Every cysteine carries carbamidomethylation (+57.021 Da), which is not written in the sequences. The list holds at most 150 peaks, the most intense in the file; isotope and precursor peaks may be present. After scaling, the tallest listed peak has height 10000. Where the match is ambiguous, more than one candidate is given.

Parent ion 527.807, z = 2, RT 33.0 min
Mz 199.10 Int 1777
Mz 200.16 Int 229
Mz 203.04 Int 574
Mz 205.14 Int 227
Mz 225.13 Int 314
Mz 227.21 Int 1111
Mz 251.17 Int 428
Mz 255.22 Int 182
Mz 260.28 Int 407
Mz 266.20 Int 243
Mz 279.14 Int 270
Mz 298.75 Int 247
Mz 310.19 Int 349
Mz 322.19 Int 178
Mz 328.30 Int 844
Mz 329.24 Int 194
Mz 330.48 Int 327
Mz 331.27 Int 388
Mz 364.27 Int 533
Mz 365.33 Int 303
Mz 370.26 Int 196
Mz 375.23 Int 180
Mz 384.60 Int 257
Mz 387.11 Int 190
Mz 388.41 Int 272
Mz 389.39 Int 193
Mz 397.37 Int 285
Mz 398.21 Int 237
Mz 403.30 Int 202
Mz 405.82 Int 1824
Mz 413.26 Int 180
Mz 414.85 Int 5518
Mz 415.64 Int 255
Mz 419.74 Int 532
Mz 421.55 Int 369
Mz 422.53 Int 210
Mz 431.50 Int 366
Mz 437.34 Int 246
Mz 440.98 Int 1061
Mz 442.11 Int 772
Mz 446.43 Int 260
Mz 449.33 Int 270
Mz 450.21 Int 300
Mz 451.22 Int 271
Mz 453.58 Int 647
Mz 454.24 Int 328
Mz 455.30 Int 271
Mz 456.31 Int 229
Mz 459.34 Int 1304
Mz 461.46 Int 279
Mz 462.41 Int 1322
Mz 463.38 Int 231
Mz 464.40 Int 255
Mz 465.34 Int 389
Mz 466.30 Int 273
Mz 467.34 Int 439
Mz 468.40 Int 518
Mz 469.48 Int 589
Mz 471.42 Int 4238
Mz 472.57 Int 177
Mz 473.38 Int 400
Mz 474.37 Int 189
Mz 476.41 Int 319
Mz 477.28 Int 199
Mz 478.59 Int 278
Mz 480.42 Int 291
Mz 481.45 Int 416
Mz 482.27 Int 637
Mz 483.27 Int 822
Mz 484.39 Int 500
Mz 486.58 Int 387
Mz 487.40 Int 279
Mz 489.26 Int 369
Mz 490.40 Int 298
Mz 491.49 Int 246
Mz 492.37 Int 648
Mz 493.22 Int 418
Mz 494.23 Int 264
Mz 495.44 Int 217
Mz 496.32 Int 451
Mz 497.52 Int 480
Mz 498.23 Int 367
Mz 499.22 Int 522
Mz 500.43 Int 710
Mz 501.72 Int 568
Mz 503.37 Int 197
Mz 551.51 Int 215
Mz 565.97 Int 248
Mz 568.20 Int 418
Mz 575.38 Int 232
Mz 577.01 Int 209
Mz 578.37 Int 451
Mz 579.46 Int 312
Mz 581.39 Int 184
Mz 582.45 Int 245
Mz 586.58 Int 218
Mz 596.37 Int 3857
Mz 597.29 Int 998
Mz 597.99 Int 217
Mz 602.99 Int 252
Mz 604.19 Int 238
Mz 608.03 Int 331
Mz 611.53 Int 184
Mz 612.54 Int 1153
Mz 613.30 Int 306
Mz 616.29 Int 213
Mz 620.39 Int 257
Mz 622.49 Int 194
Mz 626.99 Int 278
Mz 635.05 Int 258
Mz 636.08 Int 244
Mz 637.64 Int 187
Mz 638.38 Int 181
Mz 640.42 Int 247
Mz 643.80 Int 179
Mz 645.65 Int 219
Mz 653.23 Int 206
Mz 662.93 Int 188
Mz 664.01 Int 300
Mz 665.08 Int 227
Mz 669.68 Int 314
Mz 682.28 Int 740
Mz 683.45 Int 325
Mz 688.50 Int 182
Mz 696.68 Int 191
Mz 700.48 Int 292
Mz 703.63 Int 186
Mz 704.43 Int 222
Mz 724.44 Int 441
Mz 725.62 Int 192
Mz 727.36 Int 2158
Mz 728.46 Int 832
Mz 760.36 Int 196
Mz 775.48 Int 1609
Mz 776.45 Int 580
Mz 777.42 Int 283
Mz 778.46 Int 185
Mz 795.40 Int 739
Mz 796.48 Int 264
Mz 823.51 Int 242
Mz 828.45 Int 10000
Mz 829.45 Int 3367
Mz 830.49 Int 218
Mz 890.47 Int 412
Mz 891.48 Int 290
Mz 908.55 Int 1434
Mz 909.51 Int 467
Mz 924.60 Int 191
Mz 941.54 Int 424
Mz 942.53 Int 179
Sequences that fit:
- ILTMHQAIK | 0.99
Calculated monoisotopic mass: 1053.6005 Da
Intensity explained: 51%
Bonds covered: 7 of 8
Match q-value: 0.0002
Protein: Short-chain dehydrogenase (TCDM_14510, V5B6S6)
Protein positions: 293-301
Measured neutral mass: 1053.599 Da
Order not shown by the fragments: H5-Q6
Assignments:
y2	260.28
y3	331.27
y5	596.37
y6	727.36
y7	828.45
y7(2+)	414.85
y8	941.54
y8(2+)	471.42
b2	227.21
b3	328.30
b6	724.44
b7	795.40
b8	908.55
y7-H2O(2+)	405.82
y8-H2O(2+)	462.41
a2	199.10
y4 or b4	459.34
y5+i	597.29
b6+i	725.62
y6+i	728.46
b7+i	796.48
y7+i	829.45
b8+i	909.51
y8+i	942.53

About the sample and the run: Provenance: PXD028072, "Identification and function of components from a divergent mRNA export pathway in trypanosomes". Species of origin: Trypanosoma cruzi Dm28c. Sample conditions: strain: Dm28c; genotype: wild type. Cleavage enzyme: trypsin. Spectrometer: LTQ Orbitrap XL ETD. MS2 resolution: low (0.5 m/z tolerance).